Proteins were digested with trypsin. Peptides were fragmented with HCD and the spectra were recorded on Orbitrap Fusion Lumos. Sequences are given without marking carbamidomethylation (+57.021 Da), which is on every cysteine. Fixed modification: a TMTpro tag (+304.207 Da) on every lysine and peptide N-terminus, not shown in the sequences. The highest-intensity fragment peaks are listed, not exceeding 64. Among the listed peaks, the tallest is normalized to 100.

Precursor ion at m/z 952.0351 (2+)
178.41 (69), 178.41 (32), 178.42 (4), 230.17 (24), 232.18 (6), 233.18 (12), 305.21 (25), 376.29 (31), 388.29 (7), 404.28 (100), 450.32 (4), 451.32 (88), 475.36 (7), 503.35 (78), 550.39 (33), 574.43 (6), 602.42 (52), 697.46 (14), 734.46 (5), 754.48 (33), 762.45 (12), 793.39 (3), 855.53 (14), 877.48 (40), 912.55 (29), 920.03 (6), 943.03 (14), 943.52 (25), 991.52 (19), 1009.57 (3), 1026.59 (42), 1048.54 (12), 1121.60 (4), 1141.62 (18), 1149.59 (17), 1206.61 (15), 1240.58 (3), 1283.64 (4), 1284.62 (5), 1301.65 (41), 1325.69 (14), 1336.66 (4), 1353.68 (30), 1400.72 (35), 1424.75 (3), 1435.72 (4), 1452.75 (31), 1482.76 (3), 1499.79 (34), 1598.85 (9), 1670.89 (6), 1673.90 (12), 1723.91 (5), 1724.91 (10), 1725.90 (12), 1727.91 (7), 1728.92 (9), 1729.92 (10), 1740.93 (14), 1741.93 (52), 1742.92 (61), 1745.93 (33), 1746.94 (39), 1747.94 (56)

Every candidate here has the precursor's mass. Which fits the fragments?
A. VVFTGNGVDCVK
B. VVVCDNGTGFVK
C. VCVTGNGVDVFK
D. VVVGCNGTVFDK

B = VVVCDNGTGFVK. Matches among the b and y ions: 8 for A, 22 for B, 6 for C and 8 for D.

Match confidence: very strong, 99%
Peak identities: [(305.21, "tag ion"), (376.29, "a1"), (404.28, "b1"), (451.32, "y1"), (475.36, "a2"), (503.35, "b2"), (550.39, "y2"), (574.43, "a3"), (602.42, "b3"), (697.46, "y3"), (734.46, "a4"), (754.48, "y4"), (762.45, "b4"), (855.53, "y5"), (877.48, "b5"), (912.55, "y6"), (943.03, "precursor-H2O(2+)"), (943.52, "precursor-NH3(2+)"), (991.52, "b6"), (1009.57, "y7-NH3"), (1026.59, "y7"), (1048.54, "b7"), (1121.60, "a8"), (1141.62, "y8"), (1149.59, "b8"), (1206.61, "b9"), (1283.64, "y9-H2O"), (1284.62, "y9-NH3"), (1301.65, "y9"), (1325.69, "a10"), (1336.66, "b10-NH3"), (1353.68, "b10"), (1400.72, "y10"), (1424.75, "a11"), (1435.72, "b11-NH3"), (1452.75, "b11"), (1482.76, "y11-NH3"), (1499.79, "y11")]